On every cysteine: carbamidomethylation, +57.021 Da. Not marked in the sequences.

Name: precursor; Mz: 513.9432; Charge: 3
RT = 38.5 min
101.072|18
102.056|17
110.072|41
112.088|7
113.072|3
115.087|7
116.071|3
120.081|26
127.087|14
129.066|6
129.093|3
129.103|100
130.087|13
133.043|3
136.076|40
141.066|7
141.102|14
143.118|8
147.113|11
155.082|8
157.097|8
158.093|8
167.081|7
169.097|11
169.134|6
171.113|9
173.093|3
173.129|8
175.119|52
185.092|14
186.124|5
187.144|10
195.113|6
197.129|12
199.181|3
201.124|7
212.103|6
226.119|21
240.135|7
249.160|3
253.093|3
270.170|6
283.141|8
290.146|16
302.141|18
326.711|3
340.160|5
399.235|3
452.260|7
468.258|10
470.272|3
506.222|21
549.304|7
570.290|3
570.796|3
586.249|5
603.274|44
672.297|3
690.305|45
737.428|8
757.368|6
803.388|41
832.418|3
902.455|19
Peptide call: LGPAGNKVISPSEDR [confident]
Modifications: none
Molecular formula: C65H110N20O23
Theoretical neutral mass: 1538.8053 Da
Mass error: +1.6 ppm
Backbone bonds with an ion: 8 of 14
Protein's organism: Homo sapiens
Precursor neutral mass: 1538.808 Da
Order not shown by the fragments: L1-G2, P3-K7, S12-E13
Fragment ions: {"immonium E": 102.056, "immonium R-NH3": 112.088, "a2": 143.118, "y1-NH3": 158.093, "b2": 171.113, "y1": 175.119, "int(GPA)": 226.119, "int(GPAG)": 283.141, "y2": 290.146, "y5²⁺": 302.141, "int(PAGN)": 340.160, "int(GNKV)": 399.235, "int(PAGNK)": 468.258, "y4": 506.222, "y5-NH3": 586.249, "y5": 603.274, "y6-H2O": 672.297, "y6": 690.305, "b8": 737.428, "y7": 803.388, "y8": 902.455}

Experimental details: organism=Homo sapiens. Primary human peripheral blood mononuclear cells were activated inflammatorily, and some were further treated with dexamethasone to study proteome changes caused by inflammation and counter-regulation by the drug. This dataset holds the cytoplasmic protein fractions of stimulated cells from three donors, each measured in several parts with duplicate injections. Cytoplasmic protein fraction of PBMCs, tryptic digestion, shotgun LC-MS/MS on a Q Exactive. Sample conditions: material: peripheral blood mononuclear cells; treatment: inflammatory stimulation; extract: cytoplasmic protein fraction; method: Q Exactive, shotgun LC-MS/MS. Protease: trypsin. The spectra were recorded with HCD fragmentation.